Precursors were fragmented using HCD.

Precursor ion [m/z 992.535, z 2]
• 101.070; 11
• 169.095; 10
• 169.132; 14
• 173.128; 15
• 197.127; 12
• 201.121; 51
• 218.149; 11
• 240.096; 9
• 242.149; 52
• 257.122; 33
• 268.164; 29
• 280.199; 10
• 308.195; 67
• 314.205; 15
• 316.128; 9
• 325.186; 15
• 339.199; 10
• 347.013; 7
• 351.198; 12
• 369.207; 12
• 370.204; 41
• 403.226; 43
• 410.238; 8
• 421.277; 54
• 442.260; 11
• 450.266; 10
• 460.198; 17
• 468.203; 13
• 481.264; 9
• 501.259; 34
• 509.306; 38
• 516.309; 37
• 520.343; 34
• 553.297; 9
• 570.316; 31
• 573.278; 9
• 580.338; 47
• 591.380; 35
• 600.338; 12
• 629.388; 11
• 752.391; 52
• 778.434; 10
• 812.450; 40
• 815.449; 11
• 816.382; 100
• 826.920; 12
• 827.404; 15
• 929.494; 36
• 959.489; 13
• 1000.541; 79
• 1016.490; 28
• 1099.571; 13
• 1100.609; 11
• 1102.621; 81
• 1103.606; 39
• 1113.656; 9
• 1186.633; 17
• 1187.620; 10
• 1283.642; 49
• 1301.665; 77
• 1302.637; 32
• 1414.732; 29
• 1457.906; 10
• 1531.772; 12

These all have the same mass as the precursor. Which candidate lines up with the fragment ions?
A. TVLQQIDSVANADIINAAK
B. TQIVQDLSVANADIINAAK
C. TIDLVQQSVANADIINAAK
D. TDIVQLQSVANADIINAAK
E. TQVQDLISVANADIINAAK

TVLQQIDSVANADIINAAK, candidate A. The matched b and y ions number 14 for A, 11 for B, 8 for C, 9 for D and 8 for E.

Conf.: 99%
Peaks accounted for: 218.15 = y2; 403.23 = y4; 516.31 = y5; 629.39 = y6; 815.45 = y8; 929.49 = y9; 1000.54 = y10; 1186.63 = y12; 1301.67 = y13; 1414.73 = y14; 201.12 = b2; 314.21 = b3; 442.26 = b4; 570.32 = b5; 1283.64 = y13-H2O; 826.92 = y16-H2O++; 827.40 = y16-NH3++; 553.30 = b5-NH3; 173.13 = a2; 257.12 = internal-ANA; 370.20 = internal-LQQ; 101.07 = Q immonium